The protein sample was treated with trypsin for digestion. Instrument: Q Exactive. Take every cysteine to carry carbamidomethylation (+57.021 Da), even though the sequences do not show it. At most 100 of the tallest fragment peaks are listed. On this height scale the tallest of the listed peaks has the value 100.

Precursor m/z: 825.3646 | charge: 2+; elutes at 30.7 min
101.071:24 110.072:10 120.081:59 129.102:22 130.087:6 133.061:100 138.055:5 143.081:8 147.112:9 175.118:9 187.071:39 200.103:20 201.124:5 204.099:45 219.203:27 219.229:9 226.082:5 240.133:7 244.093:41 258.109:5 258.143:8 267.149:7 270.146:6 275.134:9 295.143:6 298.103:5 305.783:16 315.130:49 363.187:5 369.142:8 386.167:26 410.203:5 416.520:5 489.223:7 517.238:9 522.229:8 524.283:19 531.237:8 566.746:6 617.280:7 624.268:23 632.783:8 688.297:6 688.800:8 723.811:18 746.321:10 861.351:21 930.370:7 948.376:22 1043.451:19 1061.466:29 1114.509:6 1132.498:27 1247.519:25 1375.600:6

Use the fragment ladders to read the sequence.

Precursor m/z = 825.3646, charge = 2+, neutral mass = 1648.715 Da.

y ladder as read from the C-terminus, with water plus a proton (19.018) as the base:
y1 133.061: +114.043 = N
y2 204.099: +71.038 = A
y3 275.134: +71.035 = A
Whole peptide (MH+) minus the last y ion: 1374.59 = an open gap

b-ion ladder, read starting at the N-terminus, from a single proton (1.007):
b2 295.143: +294.136 = maybe F + F
b4 489.223: +194.080 = a gap, perhaps G + H
b? 617.280: +128.057 = a gap, perhaps Q, or A + G
b? 746.321: +129.041 = E
b? 861.351: +115.030 = D
b? 948.376: +87.025 = S
b? 1061.466: +113.090 = L/I
b? 1132.498: +71.032 = A
b? 1247.519: +115.021 = D

From b 1247.519, y 275.134 and the neutral mass: 128.08 = Q

The steps fix {294.136}{194.080}{128.057}EDSLADQAAN, where a mass stands for residues that they leave open. Mass does not tell L from I, so L stands for either.

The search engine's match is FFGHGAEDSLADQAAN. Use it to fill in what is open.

FF accounts for the 294.136 gap (calc. 294.137).
GH accounts for the 194.080 gap (calc. 194.080).
GA accounts for the 128.057 gap (calc. 128.059).
Total: 1648.712 Da calculated, 1648.715 Da from the precursor.

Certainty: 0.99
Peak annotations: {"101.07": "immonium Q", "110.07": "immonium H", "120.08": "immonium F", "133.06": "y1", "143.08": "int(AA)", "187.07": "y2-NH3", "200.10": "int(QA)", "201.12": "int(SL)", "204.10": "y2", "244.09": "int(DQ)", "258.11": "y3-NH3", "267.15": "a2", "275.13": "y3", "295.14": "b2", "315.13": "int(ADQ)", "386.17": "y4-NH3", "489.22": "b4", "522.23": "b10-H2O 2+", "531.24": "b10 2+", "566.75": "b11 2+", "617.28": "b6", "624.27": "b12 2+", "688.30": "b13 2+", "688.80": "b13 2+ isotope", "723.81": "b14 2+", "746.32": "b7", "861.35": "b8", "930.37": "b9-H2O", "948.38": "b9", "1043.45": "b10-H2O", "1061.47": "b10", "1114.51": "b11-H2O", "1132.50": "b11", "1247.52": "b12", "1375.60": "b13"}